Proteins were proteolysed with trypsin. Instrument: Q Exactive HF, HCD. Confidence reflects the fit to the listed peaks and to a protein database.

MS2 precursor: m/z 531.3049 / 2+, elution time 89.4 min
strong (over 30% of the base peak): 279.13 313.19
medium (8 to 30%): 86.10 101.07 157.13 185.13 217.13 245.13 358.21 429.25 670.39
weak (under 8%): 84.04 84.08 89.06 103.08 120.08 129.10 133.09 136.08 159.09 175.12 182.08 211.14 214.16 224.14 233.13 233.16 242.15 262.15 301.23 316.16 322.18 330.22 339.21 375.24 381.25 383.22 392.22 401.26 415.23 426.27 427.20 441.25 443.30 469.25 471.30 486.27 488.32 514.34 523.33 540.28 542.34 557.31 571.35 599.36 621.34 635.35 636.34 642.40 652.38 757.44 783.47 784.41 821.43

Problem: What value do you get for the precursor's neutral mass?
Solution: That works out to 1060.595 Da: (m/z − 1.00728) × 2.

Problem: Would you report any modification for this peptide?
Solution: No reportable modification.

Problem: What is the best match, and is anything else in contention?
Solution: AIQLPFLPY
Posterior probability: 99%

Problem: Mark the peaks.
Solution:
ion	m/z
Q-NH3 immonium	84.04
L/I immonium	86.10
Q immonium	101.07
F immonium	120.08
Y immonium	136.08
a2	157.13
y1	182.08
b2	185.13
internal LP	211.14
internal IQ-CO	214.16
internal PF-CO	217.13
internal IQ	242.15
internal PF	245.13
y2	279.13
b3	313.19
internal LPF	358.21
y3	392.22
b4	426.27
internal LPFL	471.30
internal QLPF	486.27
b5	523.33
y5	636.34
a6	642.40
b6-H2O	652.38
b6	670.39
b7	783.47

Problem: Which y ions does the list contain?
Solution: y1, y2, y3 and y5.

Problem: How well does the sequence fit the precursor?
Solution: We calculate m/z 531.3051, so the error is -0.4 ppm.

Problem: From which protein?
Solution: Carboxy-processing protease (PBR_0012, D8DXI2), residues 178 to 186.

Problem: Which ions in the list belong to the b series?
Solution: b2, b3, b4, b5, b6 and b7.